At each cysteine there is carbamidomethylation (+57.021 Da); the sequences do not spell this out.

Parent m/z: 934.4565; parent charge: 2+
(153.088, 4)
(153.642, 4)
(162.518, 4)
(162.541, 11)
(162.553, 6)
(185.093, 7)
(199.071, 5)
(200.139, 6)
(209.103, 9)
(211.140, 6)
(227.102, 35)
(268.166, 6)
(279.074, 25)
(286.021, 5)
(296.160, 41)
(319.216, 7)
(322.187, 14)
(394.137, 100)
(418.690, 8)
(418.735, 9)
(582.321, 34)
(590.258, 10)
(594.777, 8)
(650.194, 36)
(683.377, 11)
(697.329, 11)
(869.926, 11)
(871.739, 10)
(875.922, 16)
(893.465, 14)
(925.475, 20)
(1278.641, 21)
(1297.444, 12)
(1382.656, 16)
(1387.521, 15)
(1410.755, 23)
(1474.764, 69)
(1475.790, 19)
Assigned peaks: y(3) +PT[+79.9663]P at 394.137 | y(5) +PV at 590.258 | b(6) at 582.321 | b(9) +PVM[+15.9949] at 925.475 | b(13) at 1278.641 | b(15) +PV at 1474.764 | y(2)-H2O at 279.074 | y(3)-H3PO4 at 296.160 | int. AK at 200.139 | int. PE at 227.102 | int. APV at 268.166
Match: GAKPEVPVM[+15.9949]PQGAPVPT[+79.9663]P [about even, 60%]; alternatively something unlisted [about even, 40%]
Measured neutral mass: 1866.898 Da

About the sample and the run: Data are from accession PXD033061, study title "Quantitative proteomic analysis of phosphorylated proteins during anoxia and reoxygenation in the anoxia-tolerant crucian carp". The sample comes from Carassius carassius. Sample conditions: material: brain; extract: phosphopeptides (TiO2 enrichment). enzyme=trypsin. Run on Q Exactive.